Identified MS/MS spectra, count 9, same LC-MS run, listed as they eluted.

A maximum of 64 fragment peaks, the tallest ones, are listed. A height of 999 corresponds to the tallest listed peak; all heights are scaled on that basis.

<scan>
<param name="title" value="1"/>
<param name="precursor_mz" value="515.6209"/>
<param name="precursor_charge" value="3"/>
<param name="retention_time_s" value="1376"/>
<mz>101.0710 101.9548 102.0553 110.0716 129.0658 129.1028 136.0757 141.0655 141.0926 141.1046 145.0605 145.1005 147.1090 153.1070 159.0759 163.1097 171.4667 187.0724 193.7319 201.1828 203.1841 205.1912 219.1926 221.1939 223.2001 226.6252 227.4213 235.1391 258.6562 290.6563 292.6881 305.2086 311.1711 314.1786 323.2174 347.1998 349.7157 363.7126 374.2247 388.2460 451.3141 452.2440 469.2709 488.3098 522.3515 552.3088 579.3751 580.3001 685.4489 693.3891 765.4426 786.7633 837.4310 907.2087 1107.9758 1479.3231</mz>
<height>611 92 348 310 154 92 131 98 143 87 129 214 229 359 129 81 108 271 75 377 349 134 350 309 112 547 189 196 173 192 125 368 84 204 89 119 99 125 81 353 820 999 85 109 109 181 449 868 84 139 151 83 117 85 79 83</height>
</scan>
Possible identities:
1. [+304.2054]-M[+15.9949]QLSGEGAK[+304.2054] [confident]
PTMs: an iTRAQ 8-plex tag on the N-terminus, oxidation on M1 and an iTRAQ 8-plex tag on K9; Chemical formula: C51[13C]14H113N17[15N]2O21S; Theoretical neutral mass: 1543.8490 Da; Explained intensity: 41%; Bond coverage: 8 of 8
What each peak is:
101.0710 → imm Q
102.0553 → imm E
305.2086 → tag ion
374.2247 → y5-H2O 2+
451.3141 → y1
452.2440 → b1
522.3515 → y2
552.3088 → a2
579.3751 → y3
580.3001 → b2
693.3891 → b3
765.4426 → y5
837.4310 → b5

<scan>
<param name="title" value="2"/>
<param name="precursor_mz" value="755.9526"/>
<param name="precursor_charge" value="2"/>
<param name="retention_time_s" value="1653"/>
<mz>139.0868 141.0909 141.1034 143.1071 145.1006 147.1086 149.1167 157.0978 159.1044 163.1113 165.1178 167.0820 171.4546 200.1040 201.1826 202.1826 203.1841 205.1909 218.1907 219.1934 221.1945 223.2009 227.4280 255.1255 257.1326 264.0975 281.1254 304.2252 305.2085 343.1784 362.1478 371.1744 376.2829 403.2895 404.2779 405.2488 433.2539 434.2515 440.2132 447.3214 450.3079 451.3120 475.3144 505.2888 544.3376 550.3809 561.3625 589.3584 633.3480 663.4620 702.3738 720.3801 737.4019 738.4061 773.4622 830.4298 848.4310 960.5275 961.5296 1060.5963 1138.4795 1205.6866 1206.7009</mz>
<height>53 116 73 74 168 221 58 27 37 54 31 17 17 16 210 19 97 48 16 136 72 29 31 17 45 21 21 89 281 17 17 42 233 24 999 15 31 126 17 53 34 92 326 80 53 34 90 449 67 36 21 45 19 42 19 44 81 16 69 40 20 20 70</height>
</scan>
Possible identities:
1. [+304.2054]-EAQSQLVK[+304.2054] [probable]
PTMs: an iTRAQ 8-plex tag on the N-terminus and an iTRAQ 8-plex tag on K8; Chemical formula: C52[13C]14H115N17[15N]2O20; Theoretical neutral mass: 1509.8976 Da; Explained intensity: 19%; Bond coverage: 7 of 7
What each peak is:
305.2085 → tag ion
434.2515 → b1
451.3120 → y1
505.2888 → b2
550.3809 → y2
633.3480 → b3
663.4620 → y3
702.3738 → b4-H2O
720.3801 → b4
830.4298 → b5-H2O
848.4310 → b5
961.5296 → b6
1060.5963 → b7

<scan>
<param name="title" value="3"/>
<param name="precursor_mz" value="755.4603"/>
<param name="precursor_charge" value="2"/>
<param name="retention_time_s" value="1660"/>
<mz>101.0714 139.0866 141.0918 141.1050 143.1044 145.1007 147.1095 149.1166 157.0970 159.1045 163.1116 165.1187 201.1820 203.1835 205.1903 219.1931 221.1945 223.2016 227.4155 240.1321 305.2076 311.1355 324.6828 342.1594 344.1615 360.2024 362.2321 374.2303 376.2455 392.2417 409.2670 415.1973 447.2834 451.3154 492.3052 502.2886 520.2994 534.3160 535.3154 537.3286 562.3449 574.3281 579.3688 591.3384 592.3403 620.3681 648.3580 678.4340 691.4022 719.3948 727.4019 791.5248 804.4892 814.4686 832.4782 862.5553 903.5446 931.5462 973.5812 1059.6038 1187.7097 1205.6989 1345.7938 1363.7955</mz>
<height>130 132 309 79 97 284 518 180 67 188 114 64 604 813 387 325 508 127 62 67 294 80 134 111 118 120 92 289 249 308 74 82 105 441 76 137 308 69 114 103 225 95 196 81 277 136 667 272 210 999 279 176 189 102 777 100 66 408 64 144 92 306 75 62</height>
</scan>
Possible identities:
1. [+304.2054]-SQQALVQK[+304.2054] [confident]
PTMs: an iTRAQ 8-plex tag on the N-terminus and an iTRAQ 8-plex tag on K8; Chemical formula: C52[13C]14H116N18[15N]2O19; Theoretical neutral mass: 1508.9136 Da; Explained intensity: 39%; Bond coverage: 7 of 7; From protein: ATP synthase subunit b (ATP5PB, A0A8C2PBB6); Taxon: Capra hircus
What each peak is:
101.0714 → imm Q
392.2417 → b1
451.3154 → y1
492.3052 → a2
502.2886 → b2-H2O
520.2994 → b2
562.3449 → y2-NH3
579.3688 → y2
620.3681 → a3
648.3580 → b3
691.4022 → a4
719.3948 → b4
791.5248 → y4
814.4686 → b5-H2O
832.4782 → b5
862.5553 → y5
903.5446 → a6
931.5462 → b6
1059.6038 → b7

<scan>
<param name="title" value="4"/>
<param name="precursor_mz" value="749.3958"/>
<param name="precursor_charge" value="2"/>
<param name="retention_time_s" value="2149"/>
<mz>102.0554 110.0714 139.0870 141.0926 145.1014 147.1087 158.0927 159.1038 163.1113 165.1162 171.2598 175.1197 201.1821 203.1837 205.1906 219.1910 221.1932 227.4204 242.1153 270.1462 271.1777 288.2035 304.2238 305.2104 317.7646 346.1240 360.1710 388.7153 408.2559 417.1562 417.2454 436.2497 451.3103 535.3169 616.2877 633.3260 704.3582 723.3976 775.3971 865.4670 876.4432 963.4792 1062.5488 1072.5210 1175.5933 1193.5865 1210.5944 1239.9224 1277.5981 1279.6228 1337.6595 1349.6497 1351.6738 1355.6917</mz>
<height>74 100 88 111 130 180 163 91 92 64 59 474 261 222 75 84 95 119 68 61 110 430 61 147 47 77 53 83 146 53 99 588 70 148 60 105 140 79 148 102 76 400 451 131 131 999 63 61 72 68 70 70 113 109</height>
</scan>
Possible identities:
1. [+304.2054]-MVSTAASEELR [confident]
PTMs: an iTRAQ 8-plex tag on the N-terminus; Chemical formula: C55[13C]7H108N17[15N]O22S; Theoretical neutral mass: 1496.7811 Da; Explained intensity: 50%; Bond coverage: 9 of 10
What each peak is:
102.0554 → imm E
158.0927 → y1-NH3
175.1197 → y1
271.1777 → y2-NH3
288.2035 → y2
305.2104 → tag ion
346.1240 → int SEE
408.2559 → a1
417.2454 → y3
436.2497 → b1
535.3169 → b2
616.2877 → y5-NH3
633.3260 → y5
704.3582 → y6
723.3976 → b4
775.3971 → y7
865.4670 → b6
876.4432 → y8
963.4792 → y9
1062.5488 → y10
1210.5944 → b9

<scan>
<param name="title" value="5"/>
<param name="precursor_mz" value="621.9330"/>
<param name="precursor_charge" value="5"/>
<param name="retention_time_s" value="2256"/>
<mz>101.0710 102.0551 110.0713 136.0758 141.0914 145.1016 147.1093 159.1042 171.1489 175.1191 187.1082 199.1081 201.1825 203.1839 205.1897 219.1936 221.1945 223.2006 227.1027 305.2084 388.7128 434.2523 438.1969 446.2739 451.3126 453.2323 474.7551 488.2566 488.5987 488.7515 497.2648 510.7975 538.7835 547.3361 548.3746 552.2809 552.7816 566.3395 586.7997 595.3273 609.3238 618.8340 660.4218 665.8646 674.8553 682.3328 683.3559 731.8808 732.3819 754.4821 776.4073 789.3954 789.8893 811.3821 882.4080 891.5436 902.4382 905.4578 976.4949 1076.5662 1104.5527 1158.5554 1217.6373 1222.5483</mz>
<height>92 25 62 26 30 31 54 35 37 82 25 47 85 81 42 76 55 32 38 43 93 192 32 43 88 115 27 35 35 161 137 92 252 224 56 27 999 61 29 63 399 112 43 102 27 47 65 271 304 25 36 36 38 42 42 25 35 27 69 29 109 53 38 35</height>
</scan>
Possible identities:
1. [+304.2054]-AREDEAQLLVVDPETDEHFK[+304.2054]R [confident]
PTMs: an iTRAQ 8-plex tag on the N-terminus and an iTRAQ 8-plex tag on K20; Chemical formula: C121[13C]14H217N37[15N]2O44; Theoretical neutral mass: 3104.6352 Da; Explained intensity: 61%; Bond coverage: 14 of 20; From protein: Na(+)/H(+) exchange regulatory cofactor NHE-RF (NHERF2, A0A452EVV7); Taxon: Capra hircus
What each peak is:
101.0710 → imm Q
102.0551 → imm E
110.0713 → imm H
175.1191 → y1
199.1081 → int PE-CO
227.1027 → int PE
388.7128 → b4 2+
446.2739 → y4 2+
453.2323 → b5 2+
488.2566 → y9 3+
488.7515 → b6 2+
510.7975 → y5 2+
552.7816 → b7 2+
609.3238 → b8 2+
618.8340 → y7 2+
665.8646 → b9 2+
683.3559 → y8 2+
731.8808 → y9 2+
732.3819 → y9 2+ M+1
754.4821 → y3
789.3954 → y10 2+
891.5436 → y4
905.4578 → b5
976.4949 → b6
1076.5662 → a7
1104.5527 → b7
1217.6373 → b8

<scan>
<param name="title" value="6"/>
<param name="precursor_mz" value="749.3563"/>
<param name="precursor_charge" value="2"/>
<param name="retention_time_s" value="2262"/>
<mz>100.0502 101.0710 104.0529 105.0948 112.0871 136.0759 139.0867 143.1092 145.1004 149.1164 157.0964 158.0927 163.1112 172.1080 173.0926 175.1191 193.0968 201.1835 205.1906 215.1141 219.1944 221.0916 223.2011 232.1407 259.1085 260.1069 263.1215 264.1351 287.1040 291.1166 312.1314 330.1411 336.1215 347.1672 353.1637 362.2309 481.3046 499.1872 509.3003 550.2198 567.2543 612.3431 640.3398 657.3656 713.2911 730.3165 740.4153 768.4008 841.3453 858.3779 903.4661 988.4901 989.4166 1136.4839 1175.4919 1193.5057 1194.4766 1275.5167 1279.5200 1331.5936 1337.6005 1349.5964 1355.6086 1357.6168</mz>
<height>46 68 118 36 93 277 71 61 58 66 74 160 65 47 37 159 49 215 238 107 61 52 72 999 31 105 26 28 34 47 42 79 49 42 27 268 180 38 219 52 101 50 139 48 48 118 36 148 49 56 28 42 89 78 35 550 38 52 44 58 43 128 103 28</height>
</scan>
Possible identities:
1. [+304.2054]-GFMQYGYDGR [confident]
PTMs: an iTRAQ 8-plex tag on the N-terminus; Chemical formula: C60[13C]7H96N17[15N]O19S; Theoretical neutral mass: 1496.7025 Da; Explained intensity: 60%; Bond coverage: 9 of 9
What each peak is:
101.0710 → imm Q
104.0529 → imm M
112.0871 → imm R-NH3
136.0759 → imm Y
158.0927 → y1-NH3
175.1191 → y1
193.0968 → int YG-CO
215.1141 → y2-NH3
221.0916 → int YG
232.1407 → y2
260.1069 → int MQ
330.1411 → y3-NH3
336.1215 → int GYD
347.1672 → y3
362.2309 → b1
481.3046 → a2
509.3003 → b2
550.2198 → y5-NH3
567.2543 → y5
612.3431 → a3
640.3398 → b3
713.2911 → y6-NH3
730.3165 → y6
768.4008 → b4
841.3453 → y7-NH3
858.3779 → y7
988.4901 → b6
989.4166 → y8
1136.4839 → y9

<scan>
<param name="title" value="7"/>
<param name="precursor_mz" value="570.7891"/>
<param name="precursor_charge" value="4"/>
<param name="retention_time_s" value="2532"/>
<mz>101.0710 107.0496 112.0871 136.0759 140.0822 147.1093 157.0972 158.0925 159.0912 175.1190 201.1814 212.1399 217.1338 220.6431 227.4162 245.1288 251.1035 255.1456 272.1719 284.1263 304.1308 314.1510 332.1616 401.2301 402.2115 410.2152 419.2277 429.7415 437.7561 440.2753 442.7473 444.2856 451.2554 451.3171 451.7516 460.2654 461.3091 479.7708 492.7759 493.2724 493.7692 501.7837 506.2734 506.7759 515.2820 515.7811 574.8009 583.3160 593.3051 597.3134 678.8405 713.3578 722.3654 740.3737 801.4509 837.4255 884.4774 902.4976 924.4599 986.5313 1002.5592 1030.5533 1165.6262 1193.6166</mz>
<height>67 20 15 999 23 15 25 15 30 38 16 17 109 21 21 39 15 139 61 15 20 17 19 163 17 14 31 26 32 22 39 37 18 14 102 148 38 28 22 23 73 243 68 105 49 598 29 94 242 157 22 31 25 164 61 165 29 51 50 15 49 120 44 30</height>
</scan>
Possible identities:
1. [+304.2054]-RPQDTQYYSPFSSFPR [confident]
PTMs: an iTRAQ 8-plex tag on the N-terminus; Chemical formula: C97[13C]7H150N27[15N]O30; Theoretical neutral mass: 2279.1278 Da; Explained intensity: 76%; Bond coverage: 12 of 15
What each peak is:
101.0710 → imm Q
112.0871 → imm R-NH3
136.0759 → imm Y
158.0925 → y1-NH3
175.1190 → y1
245.1288 → y4-NH3 2+
251.1035 → int YS
255.1456 → y2-NH3
272.1719 → y2
314.1510 → int SPF-H2O
332.1616 → int SPF
401.2301 → b4 2+
402.2115 → y3-NH3
410.2152 → y7-H2O 2+
442.7473 → b5-H2O 2+
451.7516 → b5 2+
461.3091 → b1
506.2734 → y4
506.7759 → b6-H2O 2+
515.7811 → b6 2+
593.3051 → y5
597.3134 → b7 2+
678.8405 → b8 2+
713.3578 → b9-H2O 2+
722.3654 → b9 2+
740.3737 → y6
801.4509 → b4
837.4255 → y7
884.4774 → b5-H2O
902.4976 → b5
924.4599 → y8
1002.5592 → a6
1030.5533 → b6
1165.6262 → a7
1193.6166 → b7

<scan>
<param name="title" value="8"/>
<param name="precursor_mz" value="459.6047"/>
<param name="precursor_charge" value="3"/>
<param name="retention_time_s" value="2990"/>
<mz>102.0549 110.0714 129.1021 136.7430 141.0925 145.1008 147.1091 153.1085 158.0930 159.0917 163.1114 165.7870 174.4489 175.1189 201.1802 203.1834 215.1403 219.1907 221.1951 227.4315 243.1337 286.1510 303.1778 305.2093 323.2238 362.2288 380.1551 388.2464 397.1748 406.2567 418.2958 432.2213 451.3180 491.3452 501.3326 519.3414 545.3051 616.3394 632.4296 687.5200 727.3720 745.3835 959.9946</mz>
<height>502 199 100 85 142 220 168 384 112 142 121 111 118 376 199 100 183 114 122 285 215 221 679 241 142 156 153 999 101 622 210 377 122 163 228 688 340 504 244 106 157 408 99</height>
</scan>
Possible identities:
1. [+304.2054]-TLLEALEQR [confident]
PTMs: an iTRAQ 8-plex tag on the N-terminus; Chemical formula: C53[13C]7H105N16[15N]O19; Theoretical neutral mass: 1375.7978 Da; Explained intensity: 55%; Bond coverage: 8 of 8
What each peak is:
102.0549 → imm E
158.0930 → y1-NH3
175.1189 → y1
215.1403 → int LE-CO
243.1337 → int LE
286.1510 → y2-NH3
303.1778 → y2
406.2567 → b1
432.2213 → y3
491.3452 → a2
501.3326 → b2-H2O
519.3414 → b2
545.3051 → y4
616.3394 → y5
632.4296 → b3
727.3720 → y6-H2O
745.3835 → y6

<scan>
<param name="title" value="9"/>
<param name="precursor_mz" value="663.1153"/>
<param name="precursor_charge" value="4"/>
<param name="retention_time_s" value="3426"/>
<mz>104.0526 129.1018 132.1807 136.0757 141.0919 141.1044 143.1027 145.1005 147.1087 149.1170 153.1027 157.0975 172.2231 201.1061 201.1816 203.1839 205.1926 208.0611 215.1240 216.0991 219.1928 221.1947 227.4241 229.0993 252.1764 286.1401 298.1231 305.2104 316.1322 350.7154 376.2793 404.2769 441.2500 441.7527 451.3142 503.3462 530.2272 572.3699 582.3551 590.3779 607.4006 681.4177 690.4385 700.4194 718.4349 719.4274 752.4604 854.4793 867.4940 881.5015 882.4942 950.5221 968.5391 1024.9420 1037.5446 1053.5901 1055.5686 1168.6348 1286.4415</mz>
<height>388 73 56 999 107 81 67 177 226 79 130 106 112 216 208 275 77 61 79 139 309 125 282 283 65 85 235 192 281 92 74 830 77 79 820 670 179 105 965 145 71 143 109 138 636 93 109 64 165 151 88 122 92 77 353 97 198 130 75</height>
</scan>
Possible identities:
1. [+304.2054]-VVSQYSSLLSPMSVDAVMK[+304.2054] [confident]
PTMs: an iTRAQ 8-plex tag on the N-terminus and an iTRAQ 8-plex tag on K19; Chemical formula: C103[13C]14H197N27[15N]2O35S2; Theoretical neutral mass: 2648.4379 Da; Explained intensity: 70%; Bond coverage: 14 of 18
What each peak is:
104.0526 → imm M
136.0757 → imm Y
201.1061 → int PM-CO
229.0993 → int PM
286.1401 → int VDA
305.2104 → tag ion
316.1322 → int SPM
376.2793 → a1
404.2769 → b1
451.3142 → y1
503.3462 → b2
530.2272 → int PMSVD
572.3699 → b3-H2O
582.3551 → y2
590.3779 → b3
681.4177 → y3
690.4385 → a4
700.4194 → b4-H2O
718.4349 → b4
752.4604 → y4
867.4940 → y5
881.5015 → b5
950.5221 → b6-H2O
968.5391 → b6
1037.5446 → b7-H2O
1053.5901 → y7
1055.5686 → b7
1168.6348 → b8

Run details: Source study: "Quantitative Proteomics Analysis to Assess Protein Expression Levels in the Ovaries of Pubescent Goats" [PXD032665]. The sample material stems from Capra hircus. For digestion, trypsin was used. The mass spectrometer was Q Exactive HF.